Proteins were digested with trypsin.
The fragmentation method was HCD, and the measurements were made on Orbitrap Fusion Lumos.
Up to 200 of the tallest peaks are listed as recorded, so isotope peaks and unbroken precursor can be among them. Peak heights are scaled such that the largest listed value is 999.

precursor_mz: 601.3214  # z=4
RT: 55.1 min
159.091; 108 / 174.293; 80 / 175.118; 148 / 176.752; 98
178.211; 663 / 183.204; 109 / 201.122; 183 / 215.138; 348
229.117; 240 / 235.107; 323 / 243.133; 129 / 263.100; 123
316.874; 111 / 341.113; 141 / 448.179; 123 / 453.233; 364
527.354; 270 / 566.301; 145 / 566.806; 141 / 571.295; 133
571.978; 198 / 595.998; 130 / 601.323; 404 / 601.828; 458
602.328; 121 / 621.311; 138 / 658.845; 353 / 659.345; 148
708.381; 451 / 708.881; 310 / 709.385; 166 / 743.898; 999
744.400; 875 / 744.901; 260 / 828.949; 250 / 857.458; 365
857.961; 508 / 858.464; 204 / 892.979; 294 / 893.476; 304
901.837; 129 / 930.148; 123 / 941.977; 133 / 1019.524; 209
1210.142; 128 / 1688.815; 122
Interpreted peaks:
| m/z | ion |
|---|---|
| 527.354 | y5 |
| 566.301 | y10++ |
| 658.845 | y12++ +NA |
| 708.381 | y13++ +V |
| 743.898 | y14++ +A |
| 828.949 | y16++ +GI |
| 857.458 | y17++ +G |
| 571.978 | y17+++ |
| 892.979 | y18++ +A |
| 243.133 | b2 +EL |
| 453.233 | b4-H2O |
| 215.138 | a2 |
| 601.323 | prec++++ |
| 201.122 | int(ID-CO) |
| 229.117 | int(ID) |
| 235.107 | int(DF-CO) |
| 263.100 | int(DF) |
| 566.806 | y10++ 13C |
| 659.345 | y12++ 13C |
| 708.881 | y13++ 13C |
| 709.385 | y13++ 13C2 |
| 744.400 | y14++ 13C |
| 744.901 | y14++ 13C2 |
| 857.961 | y17++ 13C |
| 858.464 | y17++ 13C2 |
| 893.476 | y18++ 13C |
Putative IDs:
1) ELIDFAGGIAVNALGHC[Carbamidomethyl]HPALVK (90%)
Calculated monoisotopic mass: 2401.2576 Da; Precursor error: -0.5 ppm; Backbone bonds with an ion: 9 of 22; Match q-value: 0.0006; Order taken from the database: E1-L2, I3-F5, G8-I9, N12-A13, L14-H18, P19-K23